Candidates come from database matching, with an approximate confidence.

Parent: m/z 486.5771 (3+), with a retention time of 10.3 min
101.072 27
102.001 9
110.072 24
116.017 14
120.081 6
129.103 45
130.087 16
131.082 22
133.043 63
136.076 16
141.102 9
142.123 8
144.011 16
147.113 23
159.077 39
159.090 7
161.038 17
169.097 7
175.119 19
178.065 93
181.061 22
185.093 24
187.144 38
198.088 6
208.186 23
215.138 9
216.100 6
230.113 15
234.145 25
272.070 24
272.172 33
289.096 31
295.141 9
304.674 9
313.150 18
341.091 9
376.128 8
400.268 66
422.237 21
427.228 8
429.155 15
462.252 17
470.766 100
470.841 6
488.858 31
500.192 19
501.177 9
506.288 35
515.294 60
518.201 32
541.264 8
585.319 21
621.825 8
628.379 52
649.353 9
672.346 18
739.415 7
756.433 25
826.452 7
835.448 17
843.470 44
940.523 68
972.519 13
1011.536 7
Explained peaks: y1 +R at 175.119 | y2 +P at 272.172 | y3 +K at 400.268 | y4 +D at 515.294 | y5 +L at 628.379 | y6 +Q at 756.433 | y7 +S at 843.470 | y7(2+) at 422.237 | y8 +P at 940.523 | y8(2+) at 470.766 | y9(2+) +A at 506.288 | y11(2+) +SA at 585.319 | y12(2+) +Q at 649.353 | b2 +C[Carbamidomethyl]Q at 289.096 | b3 +S at 376.128 | b5 +AA at 518.201 | y6-NH3 at 739.415 | y7-NH3 at 826.452 | y8-NH3(2+) at 462.252 | b2-NH3 at 272.070 | b4-H2O at 429.155 | b5-H2O at 500.192 | b5-NH3 at 501.177 | a1 at 133.043 | internal SA-CO at 131.082 | internal AP-CO at 141.102 | internal SA at 159.077 | internal AP at 169.097 | internal PS at 185.093 | internal QS-H2O at 198.088 | internal QS at 216.100 | internal SAA at 230.113 | internal PSQ-H2O at 295.141 | internal PSQ at 313.150 | internal PSQLD at 541.264 | imm(Q) at 101.072
ID: C[Carbamidomethyl]QSAAPSQLDKPR
Confidence: very high, 99%
Alternatives: none in contention
Mods: carbamidomethylation on C1
Calculated monoisotopic mass: 1456.7093 Da
Precursor error: +0.1 ppm
Bonds covered: 12 of 12
Protein: Isoform 1 of Pleckstrin homology domain-containing family S member 1 (PLEKHS1, Q5SXH7-1)
Position in protein: 429-441
Observed mass: 1456.709 Da
Residues the ladder does not order: none

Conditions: Source species: Homo sapiens. Protease used: trypsin. Instrument: Q Exactive HF; fragmentation: HCD.